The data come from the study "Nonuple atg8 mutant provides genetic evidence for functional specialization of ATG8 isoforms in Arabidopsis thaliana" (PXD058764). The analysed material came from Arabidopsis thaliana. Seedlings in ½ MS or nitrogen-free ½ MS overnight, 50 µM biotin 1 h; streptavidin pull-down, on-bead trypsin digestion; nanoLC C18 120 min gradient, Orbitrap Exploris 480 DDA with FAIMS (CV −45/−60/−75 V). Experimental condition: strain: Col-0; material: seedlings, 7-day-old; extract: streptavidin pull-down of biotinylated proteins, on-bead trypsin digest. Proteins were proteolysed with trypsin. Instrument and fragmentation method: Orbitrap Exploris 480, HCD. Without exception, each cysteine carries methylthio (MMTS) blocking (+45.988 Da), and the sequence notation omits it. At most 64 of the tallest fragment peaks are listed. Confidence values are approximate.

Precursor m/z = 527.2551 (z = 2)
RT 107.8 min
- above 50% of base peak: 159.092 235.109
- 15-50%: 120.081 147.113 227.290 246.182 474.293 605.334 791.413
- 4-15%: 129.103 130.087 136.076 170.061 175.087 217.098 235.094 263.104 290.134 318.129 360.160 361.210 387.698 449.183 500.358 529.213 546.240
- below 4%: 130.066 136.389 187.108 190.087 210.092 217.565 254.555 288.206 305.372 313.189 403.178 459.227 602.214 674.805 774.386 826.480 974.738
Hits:
  DFWMLDVK (confidence 99%)
Modified residues: none; Molecular formula: C50H72N10O13S; Monoisotopic mass: 1052.5001 Da; Intensity explained: 79%; Backbone bonds with an ion: 6 of 7; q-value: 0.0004; Neutral mass: 1052.496 Da
Peak labels: imm(F) at 120.081; y1-H2O at 129.103; y1-NH3 at 130.087; y1 at 147.113; imm(W) at 159.092; a2 at 235.109; y2 at 246.182; b2 at 263.104; internal WM-CO at 290.134; internal WM at 318.129; internal MLD at 360.160; y3 at 361.210; y6-NH3 2+ at 387.698; b3 at 449.183; internal MLDV at 459.227; y4 at 474.293; internal WMLD at 546.240; y5 at 605.334; y6-NH3 at 774.386; y6 at 791.413